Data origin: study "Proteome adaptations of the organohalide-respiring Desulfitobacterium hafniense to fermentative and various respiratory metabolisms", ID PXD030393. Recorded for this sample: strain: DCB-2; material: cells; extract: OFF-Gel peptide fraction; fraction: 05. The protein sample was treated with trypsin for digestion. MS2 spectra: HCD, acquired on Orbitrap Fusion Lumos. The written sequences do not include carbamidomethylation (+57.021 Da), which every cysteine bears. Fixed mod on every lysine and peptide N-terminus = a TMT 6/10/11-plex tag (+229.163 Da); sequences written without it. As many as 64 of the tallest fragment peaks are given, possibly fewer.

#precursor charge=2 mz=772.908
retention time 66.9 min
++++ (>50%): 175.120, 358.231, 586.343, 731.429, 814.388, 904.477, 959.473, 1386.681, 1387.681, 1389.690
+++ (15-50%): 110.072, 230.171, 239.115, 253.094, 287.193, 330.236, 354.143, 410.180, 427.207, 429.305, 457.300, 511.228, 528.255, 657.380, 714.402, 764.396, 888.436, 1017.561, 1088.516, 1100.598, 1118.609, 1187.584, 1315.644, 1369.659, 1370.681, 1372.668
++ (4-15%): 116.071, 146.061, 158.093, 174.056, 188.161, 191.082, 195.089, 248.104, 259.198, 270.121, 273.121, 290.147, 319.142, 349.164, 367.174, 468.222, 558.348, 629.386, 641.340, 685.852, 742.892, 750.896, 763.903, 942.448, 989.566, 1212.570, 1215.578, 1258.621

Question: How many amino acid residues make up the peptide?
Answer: Its length is 12 residues.

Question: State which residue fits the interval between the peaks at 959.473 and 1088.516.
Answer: The observed gap, 129.043, agrees with the residue mass of glutamate (E), 129.043.

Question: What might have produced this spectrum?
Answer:
1. GAVEAGW(kyn)ITHDR (0.90)

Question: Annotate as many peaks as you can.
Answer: y1+ at 175.120, b7+ at 904.477, b4+ at 586.343, b2+ at 358.231, y8+ at 959.473, y6-NH3+ at 814.388, whole tag at 230.171, b3+ at 457.300, imm(H) at 110.072, b5+ at 657.380, a2+ at 330.236, b8+ at 1017.561, b1+ at 287.193, y9+ at 1088.516, y3-NH3+ at 410.180, int TH at 239.115, a3+ at 429.305, int HD at 253.094, b9+ at 1118.609, y10+ at 1187.584, b6+ at 714.402, y4-NH3+ at 511.228, y7+ at 888.436, y4+ at 528.255, p-NH3++ at 764.396, y3+ at 427.207, int THD at 354.143, b9-H2O+ at 1100.598, a4+ at 558.348, y2+ at 290.147, y11+ at 1258.621, p-H2O++ at 763.903, a8+ at 989.566, a1+ at 259.198, int GW(kyn) at 248.104, y5+ at 641.340, y1-NH3+ at 158.093, b11++ at 685.852, a5+ at 629.386, int AGW(kyn) at 319.142, y2-NH3+ at 273.121, y8-NH3+ at 942.448

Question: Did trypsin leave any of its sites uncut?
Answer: None present.